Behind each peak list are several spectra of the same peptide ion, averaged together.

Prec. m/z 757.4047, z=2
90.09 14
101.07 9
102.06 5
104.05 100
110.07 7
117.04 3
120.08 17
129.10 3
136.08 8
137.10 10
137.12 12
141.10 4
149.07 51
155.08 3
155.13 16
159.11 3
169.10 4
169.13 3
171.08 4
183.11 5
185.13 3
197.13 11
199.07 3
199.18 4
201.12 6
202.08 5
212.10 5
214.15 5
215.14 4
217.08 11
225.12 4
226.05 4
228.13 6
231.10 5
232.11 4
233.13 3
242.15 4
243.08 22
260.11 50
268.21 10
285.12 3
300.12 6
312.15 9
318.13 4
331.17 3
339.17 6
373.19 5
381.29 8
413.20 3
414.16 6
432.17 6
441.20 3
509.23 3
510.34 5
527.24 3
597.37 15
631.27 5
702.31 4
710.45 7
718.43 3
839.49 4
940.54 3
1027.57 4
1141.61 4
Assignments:
m/z 101.07: imm Q
m/z 102.06: imm E
m/z 104.05: imm M
m/z 137.12: y1-18
m/z 155.13: y1
m/z 183.11: internal IS-18
m/z 199.07: internal SE-18
m/z 201.12: internal IS
m/z 202.08: internal NS
m/z 214.15: internal QL-28
m/z 217.08: internal SE
m/z 228.13: internal LN
m/z 231.10: internal TE
m/z 232.11: a2
m/z 242.15: internal QL
m/z 243.08: b2-17
m/z 260.11: b2
m/z 268.21: y2
m/z 300.12: internal STE-18
m/z 318.13: internal STE
m/z 373.19: b3
m/z 381.29: y3
m/z 432.17: internal NSTE
m/z 510.34: y4
m/z 597.37: y5
m/z 710.45: y6
m/z 839.49: y7
m/z 940.54: y8
m/z 1027.57: y9
m/z 1141.61: y10
Best hit: MQLNSTEISELIK[Label:13C(6)15N(2)] - 0.99
Modified residues: a heavy SILAC label on K13 | Explained intensity: 61% | Cleavages seen: 11 of 12 | Protein's organism: Escherichia coli | Order not shown by the fragments: M1-Q2

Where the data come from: The sample analysed here came from Escherichia coli. Fragmentation used: HCD.